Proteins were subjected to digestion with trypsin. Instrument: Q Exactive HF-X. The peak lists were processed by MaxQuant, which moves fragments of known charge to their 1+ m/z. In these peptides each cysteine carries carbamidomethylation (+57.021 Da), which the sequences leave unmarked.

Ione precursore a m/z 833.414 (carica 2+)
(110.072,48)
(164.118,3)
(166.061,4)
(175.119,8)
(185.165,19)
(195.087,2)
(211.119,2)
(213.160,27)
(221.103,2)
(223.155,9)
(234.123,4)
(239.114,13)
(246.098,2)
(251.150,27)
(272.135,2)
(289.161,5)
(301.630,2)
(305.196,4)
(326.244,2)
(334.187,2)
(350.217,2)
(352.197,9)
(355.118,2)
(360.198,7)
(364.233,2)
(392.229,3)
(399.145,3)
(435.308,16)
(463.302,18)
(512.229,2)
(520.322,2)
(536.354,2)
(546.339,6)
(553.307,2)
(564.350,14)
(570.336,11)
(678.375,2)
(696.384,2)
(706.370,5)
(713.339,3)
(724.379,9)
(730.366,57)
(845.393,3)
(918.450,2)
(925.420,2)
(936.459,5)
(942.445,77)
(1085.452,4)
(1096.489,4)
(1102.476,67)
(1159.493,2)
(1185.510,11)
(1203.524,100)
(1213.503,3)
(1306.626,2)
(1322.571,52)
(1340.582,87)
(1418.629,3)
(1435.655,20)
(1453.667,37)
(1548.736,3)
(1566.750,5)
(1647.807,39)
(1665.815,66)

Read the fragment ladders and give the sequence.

The 2+ precursor ion, m/z 833.414, has neutral mass 1664.813 Da.

y series, C-terminal end first, starting from the mass of water plus a proton (19.018):
y1 175.119: +156.101 = R
y2 289.161: +114.042 = N
y3 360.198: +71.037 = A
y5 570.336: +210.138 = possibly L/I + P
y6 730.366: +160.030 = C(+57.02)
y7 845.393: +115.027 = D
y8 942.445: +97.052 = P
y9 1102.476: +160.031 = C(+57.02)
y10 1203.524: +101.048 = T
y11 1340.582: +137.058 = H
y12 1453.667: +113.085 = L/I
y13 1566.750: +113.083 = L/I
From the final y ion to the whole peptide (MH+): 99.07 = V

We read the b series from the N-terminus, starting from a proton (1.007):
b2 213.160: +212.153 = possibly L/I + V
b3 326.244: +113.084 = L/I
b4 463.302: +137.058 = H
b5 564.350: +101.048 = T
b6 724.379: +160.029 = C(+57.02)
b8 936.459: +212.080 = possibly D + P
b9 1096.489: +160.030 = C(+57.02)
b11 1306.626: +210.137 = possibly L/I + P
Subtract the last b ion from the whole peptide (MH+, less water): 341.18 = a gap that this step does not resolve

Sequence with mass gaps: VLLHTCPDC[210.137]ANR. L = Leu or Ile.

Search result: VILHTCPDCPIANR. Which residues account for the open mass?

210.137: PI, 210.137 by calculation
Its calculated mass is 1664.813 Da, and the precursor gives 1664.813.

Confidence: near certain
Ion assignments:
mz,ion
1203.524,y10
1340.582,y11
942.445,y8
1102.476,y9
1665.815,parent
730.366,y6
1322.571,y11-H2O
110.072,immonium H
1453.667,y12
213.160,b2
251.150,int(LH)
1435.655,y12-H2O
185.165,a2
463.302,b4
435.308,a4
564.350,b5
239.114,int(HT)
570.336,y5
1185.510,y10-H2O
223.155,int(LH-CO)
724.379,b6
352.197,int(LHT)
175.119,y1
360.198,y3
546.339,b5-H2O
936.459,b8
1566.750,y13
706.370,b6-H2O
289.161,y2
1096.489,b9
1085.452,y9-NH3
845.393,y7
399.145,int(HTC)
1548.736,y13-H2O
713.339,y6-NH3
364.233,int(ILH)
696.384,a6
536.354,a5
512.229,int(LHTC)
925.420,y8-NH3
334.187,int(LHT-H2O)
326.244,b3
272.135,y2-NH3
1306.626,b11
221.103,int(HT-H2O)
918.450,b8-H2O
211.119,int(HT-CO)
553.307,y5-NH3